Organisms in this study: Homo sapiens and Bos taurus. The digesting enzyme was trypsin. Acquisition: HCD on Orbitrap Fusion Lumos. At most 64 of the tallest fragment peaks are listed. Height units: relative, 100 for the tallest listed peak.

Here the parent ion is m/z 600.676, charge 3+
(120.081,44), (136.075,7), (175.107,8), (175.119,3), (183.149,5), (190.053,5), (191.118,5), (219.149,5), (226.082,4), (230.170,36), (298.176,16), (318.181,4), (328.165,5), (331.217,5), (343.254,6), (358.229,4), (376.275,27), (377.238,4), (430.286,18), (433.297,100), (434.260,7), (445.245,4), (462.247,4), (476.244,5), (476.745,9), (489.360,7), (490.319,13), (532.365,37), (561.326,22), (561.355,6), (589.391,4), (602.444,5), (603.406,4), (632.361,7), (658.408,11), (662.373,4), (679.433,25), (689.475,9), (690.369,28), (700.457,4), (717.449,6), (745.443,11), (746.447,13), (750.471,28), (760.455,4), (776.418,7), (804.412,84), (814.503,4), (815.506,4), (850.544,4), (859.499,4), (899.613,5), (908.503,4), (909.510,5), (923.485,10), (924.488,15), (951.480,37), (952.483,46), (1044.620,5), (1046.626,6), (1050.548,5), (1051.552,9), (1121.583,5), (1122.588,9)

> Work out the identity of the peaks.
y1 376.275, y2 433.297, y3 532.365, y4 679.433, y5 750.471, b1 331.217, b2 430.286, b3 561.326, b4 690.369, b5 804.412, b6 951.480, b7 1050.548, b8 1121.583, a4 662.373, a5 776.418, a6 923.485, int. FVA 318.181, immonium F 120.081, intact tag 230.170

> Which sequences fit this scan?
{"[TMT6plex]-TVMENFVAFVGK[TMT6plex]": "99%"}

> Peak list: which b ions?
b1, b2, b3, b4, b5, b6, b7 and b8.

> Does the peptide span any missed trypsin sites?
Zero missed sites.

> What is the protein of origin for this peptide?
Albumin (ALB, B0JYQ0, Bos taurus), residues 569 to 580.